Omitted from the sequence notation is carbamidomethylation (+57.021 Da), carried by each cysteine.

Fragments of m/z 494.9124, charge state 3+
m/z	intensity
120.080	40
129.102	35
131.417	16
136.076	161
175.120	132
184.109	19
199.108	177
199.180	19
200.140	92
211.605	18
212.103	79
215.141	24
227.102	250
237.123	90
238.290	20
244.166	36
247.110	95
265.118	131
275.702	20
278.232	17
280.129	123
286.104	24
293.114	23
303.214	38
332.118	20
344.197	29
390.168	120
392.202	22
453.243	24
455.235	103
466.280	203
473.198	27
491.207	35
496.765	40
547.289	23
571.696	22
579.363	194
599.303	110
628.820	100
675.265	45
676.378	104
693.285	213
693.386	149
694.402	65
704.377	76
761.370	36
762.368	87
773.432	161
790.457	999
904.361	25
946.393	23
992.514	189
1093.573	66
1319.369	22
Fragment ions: 136.076 [immonium Y], 175.120 [y1], 184.109 [int(PN-CO)], 199.108 [a2], 212.103 [int(PN)], 227.102 [b2], 237.123 [int(YT-CO)], 247.110 [int(YT-H2O)], 265.118 [int(YT)], 293.114 [int(EY)], 303.214 [y2], 390.168 [b3], 453.243 [y7 2+], 466.280 [y3], 473.198 [b4-H2O], 491.207 [b4], 496.765 [y8 2+], 547.289 [y9 2+], 579.363 [y4], 628.820 [y10 2+], 675.265 [b6-H2O], 676.378 [y5-NH3], 693.285 [b6], 773.432 [y6-NH3], 790.457 [y6], 904.361 [b8], 992.514 [y8], 1093.573 [y9]
Possible peptides:
  PEYTSDPNLYKR: 99%
Elemental formula: C66H99N17O22 | Mass error: +0.2 ppm | Cleavages seen: 9 of 11 | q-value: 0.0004 | Protein: Calreticulin (LOC113502294, A0A7E5WGW4) | Position in protein: 297-308 | Organism: Trichoplusia ni | Measured neutral mass: 1481.715 Da | Termini: one end was not made by the enzyme | Order taken from the database: P1-E2, P7-N8

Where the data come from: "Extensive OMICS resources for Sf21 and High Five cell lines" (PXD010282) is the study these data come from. Organisms in this study: Spodoptera frugiperda and Trichoplusia ni. Conditions of this sample: strain: High Five; material: cells; extract: tryptic peptides, high pH reversed-phase prefractionated; method: MaxQuant Andromeda peak list, HCD FTMS. Proteins were digested with trypsin. The peak lists were processed by MaxQuant, which moves fragments of known charge to their 1+ m/z.